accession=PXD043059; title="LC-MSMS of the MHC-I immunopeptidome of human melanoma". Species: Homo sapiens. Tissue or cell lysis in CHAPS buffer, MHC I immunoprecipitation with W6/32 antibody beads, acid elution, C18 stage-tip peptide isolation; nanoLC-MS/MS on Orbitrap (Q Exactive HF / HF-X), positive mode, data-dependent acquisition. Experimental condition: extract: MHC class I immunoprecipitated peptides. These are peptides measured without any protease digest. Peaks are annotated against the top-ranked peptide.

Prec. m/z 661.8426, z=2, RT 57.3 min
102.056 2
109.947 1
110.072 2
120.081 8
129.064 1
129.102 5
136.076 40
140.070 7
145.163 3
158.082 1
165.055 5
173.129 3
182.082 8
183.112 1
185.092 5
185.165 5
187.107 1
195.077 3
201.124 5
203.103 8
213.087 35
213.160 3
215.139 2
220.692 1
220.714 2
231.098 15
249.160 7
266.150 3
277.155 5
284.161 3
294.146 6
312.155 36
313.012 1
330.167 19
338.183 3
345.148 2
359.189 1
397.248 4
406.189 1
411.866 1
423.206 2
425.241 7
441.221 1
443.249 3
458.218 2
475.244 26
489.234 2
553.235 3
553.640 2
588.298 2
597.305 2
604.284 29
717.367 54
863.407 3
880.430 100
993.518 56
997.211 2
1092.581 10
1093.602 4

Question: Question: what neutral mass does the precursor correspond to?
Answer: 1321.671 Da; that is (m/z − 1.00728) times 2.

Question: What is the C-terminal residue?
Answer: Tyrosine, i.e. Y.

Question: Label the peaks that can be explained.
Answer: y1 +Y = 182.08, y2 +R = 338.18, y3 +H = 475.24, y4 +E = 604.28, y5 +I = 717.37, y5 2+ = 359.19, y6 +Y = 880.43, y7 +L = 993.52, y8 +V = 1092.58, b2 +ET = 231.10, b3 +V = 330.17, b4 +L = 443.25, y3-NH3 = 458.22, y6-NH3 = 863.41, b2-H2O = 213.09, b3-H2O = 312.16, b4-H2O = 425.24, b5-H2O = 588.30, a1 = 102.06, a2 = 203.10, TV-CO internal = 173.13, TV-H2O internal = 183.11, VL-CO internal = 185.17, TV internal = 201.12, VL internal = 213.16, LY-CO internal = 249.16, LY internal = 277.16, imm(H) = 110.07, imm(Y) = 136.08

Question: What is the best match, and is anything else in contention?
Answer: ETVLYIEHRY
Posterior probability: 0.99

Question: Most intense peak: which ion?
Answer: The peak at m/z 880.430 is assigned to y6, which represents the last 6 residues (YIEHRY), charge 1+.

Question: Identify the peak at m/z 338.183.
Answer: The peak at m/z 338.183 comes from y2, that is, the last 2 residues (RY), charge 1+.